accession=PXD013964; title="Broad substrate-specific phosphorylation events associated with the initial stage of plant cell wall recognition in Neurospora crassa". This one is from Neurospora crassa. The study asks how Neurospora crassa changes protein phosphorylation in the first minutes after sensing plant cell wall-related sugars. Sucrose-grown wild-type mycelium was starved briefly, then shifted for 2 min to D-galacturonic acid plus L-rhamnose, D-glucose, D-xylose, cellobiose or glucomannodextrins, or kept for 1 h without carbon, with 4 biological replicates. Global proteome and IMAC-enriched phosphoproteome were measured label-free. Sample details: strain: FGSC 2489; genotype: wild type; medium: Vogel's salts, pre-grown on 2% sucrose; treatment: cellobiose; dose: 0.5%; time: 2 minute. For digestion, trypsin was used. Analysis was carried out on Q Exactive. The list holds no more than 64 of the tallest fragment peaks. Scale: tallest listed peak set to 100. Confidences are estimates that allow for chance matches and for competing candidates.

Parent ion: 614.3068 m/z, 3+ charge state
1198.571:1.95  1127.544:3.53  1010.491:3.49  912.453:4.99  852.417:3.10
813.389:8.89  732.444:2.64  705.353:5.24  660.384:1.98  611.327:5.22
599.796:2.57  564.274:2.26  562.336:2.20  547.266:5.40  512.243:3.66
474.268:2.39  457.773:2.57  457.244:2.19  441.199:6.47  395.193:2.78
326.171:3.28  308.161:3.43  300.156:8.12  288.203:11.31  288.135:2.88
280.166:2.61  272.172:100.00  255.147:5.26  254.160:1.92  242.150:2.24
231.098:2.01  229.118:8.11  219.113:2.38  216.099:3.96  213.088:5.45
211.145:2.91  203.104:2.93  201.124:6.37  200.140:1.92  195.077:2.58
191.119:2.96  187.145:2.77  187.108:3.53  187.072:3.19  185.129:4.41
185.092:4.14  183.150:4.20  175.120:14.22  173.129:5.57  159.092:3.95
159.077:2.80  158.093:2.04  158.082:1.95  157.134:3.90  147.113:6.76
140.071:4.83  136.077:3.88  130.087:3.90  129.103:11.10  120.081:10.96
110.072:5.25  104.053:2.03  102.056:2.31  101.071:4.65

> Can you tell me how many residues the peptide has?
Number of residues: 17.

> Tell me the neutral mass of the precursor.
Multiplying (m/z − 1.00728) by 3 gives a neutral mass of 1839.899 Da.

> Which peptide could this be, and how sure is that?
ETLDALASQVSDHQQAK, probability 0.99

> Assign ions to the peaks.
  147.113 y1
  474.268 y4
  611.327 y5
  813.389 y7
  912.453 y8
  1127.544 y10
  564.274 y10(2+)
  1198.571 y11
  599.796 y11(2+)
  231.098 b2
  129.103 y1-H2O
  130.087 y1-NH3
  200.140 y2-H2O
  201.124 y2-NH3
  457.244 y4-NH3
  213.088 b2-H2O
  326.171 b3-H2O
  441.199 b4-H2O
  102.056 a1
  203.104 a2
  300.156 internal-LDA
  101.071 imm. Q
  110.072 imm. H

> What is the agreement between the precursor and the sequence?
Theoretical m/z 614.3060; mass error +1.2 ppm.

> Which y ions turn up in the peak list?
y1, y4, y5, y7, y8, y10 and y11.

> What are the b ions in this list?
b2.

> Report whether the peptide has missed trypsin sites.
Count: 0.